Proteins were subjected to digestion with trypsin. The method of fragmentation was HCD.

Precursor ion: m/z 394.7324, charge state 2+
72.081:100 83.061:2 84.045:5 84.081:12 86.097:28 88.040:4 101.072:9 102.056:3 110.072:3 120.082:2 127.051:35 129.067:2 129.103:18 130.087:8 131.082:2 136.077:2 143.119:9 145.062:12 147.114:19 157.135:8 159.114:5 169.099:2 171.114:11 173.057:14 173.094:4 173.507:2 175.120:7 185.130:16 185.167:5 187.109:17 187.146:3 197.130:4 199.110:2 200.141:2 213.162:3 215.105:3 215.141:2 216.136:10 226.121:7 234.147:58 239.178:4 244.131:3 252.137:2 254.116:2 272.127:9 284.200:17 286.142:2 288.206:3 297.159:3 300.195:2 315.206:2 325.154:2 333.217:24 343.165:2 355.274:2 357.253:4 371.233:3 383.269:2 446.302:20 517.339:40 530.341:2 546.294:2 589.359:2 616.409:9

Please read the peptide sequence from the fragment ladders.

For the precursor at m/z 394.7324 in charge state 2+, the neutral mass is 787.450 Da.

y ions: C-terminus first, starting mass water plus a proton (19.018):
y1 147.114: +128.096 = K
y2 234.147: +87.033 = S
y3 333.217: +99.070 = V
y4 446.302: +113.085 = L/I
y5 517.339: +71.037 = A
y6 616.409: +99.070 = V
MH+ - last y ion: 172.05 = a mass that would fit D + G

b ions: N-terminus first, starting mass one proton (1.007):
b2 173.057: +172.050 = a mass that would fit D + G
b3 272.127: +99.070 = V
b4 343.165: +71.038 = A

These steps get as far as <gap 172.050>VALVSK, leaving the gaps open. Leu and Ile weigh the same, so both are written L.

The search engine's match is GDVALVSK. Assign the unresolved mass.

- GD: calculated 172.048, observed 172.050
Total: 787.444 Da calculated, 787.450 Da from the precursor.

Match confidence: confident
Matched peaks: {"147.11": "y1", "234.15": "y2", "333.22": "y3", "446.30": "y4", "517.34": "y5", "616.41": "y6", "173.06": "b2", "272.13": "b3", "343.17": "b4", "129.10": "y1-H2O", "130.09": "y1-NH3", "216.14": "y2-H2O", "315.21": "y3-H2O", "215.14": "y4-NH3^2", "300.20": "y6-NH3^2", "254.12": "b3-H2O", "325.15": "b4-H2O", "145.06": "a2", "244.13": "a3", "143.12": "VA-CO internal", "157.14": "AL-CO internal", "159.11": "VS-CO internal", "169.10": "VS-H2O internal", "171.11": "VA internal", "185.13": "AL internal", "185.17": "LV-CO internal", "187.11": "VS internal", "213.16": "LV internal", "215.11": "DV internal", "284.20": "VAL internal", "286.14": "DVA internal", "371.23": "ALVS internal", "383.27": "VALV internal", "72.08": "immonium V", "84.08": "immonium K-NH3", "86.10": "immonium L/I", "88.04": "immonium D"}